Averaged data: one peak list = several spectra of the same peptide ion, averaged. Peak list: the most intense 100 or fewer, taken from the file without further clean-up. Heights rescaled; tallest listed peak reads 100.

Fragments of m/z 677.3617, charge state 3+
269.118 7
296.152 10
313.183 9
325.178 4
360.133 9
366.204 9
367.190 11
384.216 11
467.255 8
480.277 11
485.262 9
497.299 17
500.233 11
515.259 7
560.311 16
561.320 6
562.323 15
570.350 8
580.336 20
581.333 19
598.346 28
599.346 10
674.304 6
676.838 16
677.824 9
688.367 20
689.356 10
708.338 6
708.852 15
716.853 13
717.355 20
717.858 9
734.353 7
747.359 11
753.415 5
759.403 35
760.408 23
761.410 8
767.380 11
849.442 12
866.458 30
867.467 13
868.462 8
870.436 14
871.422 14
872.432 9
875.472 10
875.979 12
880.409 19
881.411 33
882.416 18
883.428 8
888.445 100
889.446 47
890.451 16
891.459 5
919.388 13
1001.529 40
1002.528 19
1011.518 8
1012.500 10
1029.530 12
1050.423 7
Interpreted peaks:
560.311,y4
688.367,y5
759.403,y6
888.445,y7
1001.529,y8
716.853,y12++
767.380,y13++
313.183,b3
384.216,b4
497.299,b5
598.346,b6
866.458,b9
1029.530,b10
870.436,y7-H2O
871.422,y7-NH3
708.338,y12-NH3++
296.152,b3-NH3
366.204,b4-H2O
367.190,b4-NH3
480.277,b5-NH3
580.336,b6-H2O
849.442,b9-NH3
1011.518,b10-H2O
1012.500,b10-NH3
570.350,a6
269.118,internal PGN
674.304,internal PGNYIE
561.320,y4 isotope
599.346,b6 isotope
717.355,y12++ isotope
717.858,y12++ 2nd isotope
760.408,y6 isotope
761.410,y6 2nd isotope
867.467,b9 isotope
868.462,b9 2nd isotope
872.432,y7-NH3 isotope
889.446,y7 isotope
890.451,y7 2nd isotope
891.459,y7 3rd isotope
1002.528,y8 isotope
Top candidate: QAIALTPGNYIEAQNWLK
Chance of being right: 99%
Mods: none
Formula: C93H144N24O27
Matched intensity: 71%
Bond coverage: 10 of 17
Species: Zea mays
Stretches of unproven order: Q1-I3, P7-N9, N15-K18

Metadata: This one is from Zea mays. Ions fragmented via CID.